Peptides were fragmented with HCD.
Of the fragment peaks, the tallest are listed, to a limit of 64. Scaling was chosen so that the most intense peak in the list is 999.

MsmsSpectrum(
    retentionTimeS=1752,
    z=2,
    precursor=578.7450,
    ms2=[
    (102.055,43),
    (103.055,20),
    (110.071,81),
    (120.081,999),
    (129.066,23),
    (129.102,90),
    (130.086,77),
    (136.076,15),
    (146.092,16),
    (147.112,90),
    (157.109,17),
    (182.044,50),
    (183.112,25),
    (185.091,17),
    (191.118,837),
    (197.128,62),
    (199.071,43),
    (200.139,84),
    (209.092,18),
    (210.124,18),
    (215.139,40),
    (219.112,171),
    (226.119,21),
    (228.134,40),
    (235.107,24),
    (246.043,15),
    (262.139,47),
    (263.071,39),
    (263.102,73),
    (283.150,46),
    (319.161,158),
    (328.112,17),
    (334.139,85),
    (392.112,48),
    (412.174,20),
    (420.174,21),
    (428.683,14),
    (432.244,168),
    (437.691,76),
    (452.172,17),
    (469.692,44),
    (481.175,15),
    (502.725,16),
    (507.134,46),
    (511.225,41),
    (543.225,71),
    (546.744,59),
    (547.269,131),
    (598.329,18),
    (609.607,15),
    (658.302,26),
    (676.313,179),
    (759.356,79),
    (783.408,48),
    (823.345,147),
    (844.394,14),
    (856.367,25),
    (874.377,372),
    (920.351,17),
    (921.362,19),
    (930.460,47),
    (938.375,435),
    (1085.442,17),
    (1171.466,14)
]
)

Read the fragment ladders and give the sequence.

At charge 2+, a precursor m/z of 578.7450 gives a neutral mass of 1155.475 Da.

y ions read from the C-terminal end; the starting point is water plus a proton (19.018):
y1 147.112: +128.094 = K
y2 262.139: +115.027 = D
y3 319.161: +57.022 = G
y4 432.244: +113.083 = L/I
y5 547.269: +115.025 = D
y6 676.313: +129.044 = E
y7 823.345: +147.032 = M(+15.99)
y8 938.375: +115.030 = D
y9 1085.442: +147.067 = F
From the end of the y ladder to the whole peptide (MH+): 71.04 = A

b ions, from the N-terminus, starting at a proton (1.007):
b2 219.112: +218.105 = tentatively A + F, order unknown
b3 334.139: +115.027 = D
b4 481.175: +147.036 = M(+15.99)

The sequence assigned to this spectrum is AFDM[+15.9949]EDLGDK, and its computed mass is 1155.475 Da. These steps cannot tell L from I.

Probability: 99%
Annotation: 147.112 [y1], 262.139 [y2], 319.161 [y3], 432.244 [y4], 547.269 [y5], 676.313 [y6], 823.345 [y7], 412.174 [y7^2], 938.375 [y8], 469.692 [y8^2], 1085.442 [y9], 543.225 [y9^2], 219.112 [b2], 334.139 [b3], 481.175 [b4], 129.102 [y1-18], 130.086 [y1-17], 658.302 [y6-18], 874.377 [y8-64], 437.691 [y8-64^2], 511.225 [y9-64^2], 191.118 [a2], 546.744 [parent-64^2], 235.107 [int FD-28], 263.071 [int DM[+15.9949]], 263.102 [int FD], 392.112 [int DM[+15.9949]E], 507.134 [int DM[+15.9949]ED], 102.055 [Imm-E], 120.081 [Imm-F]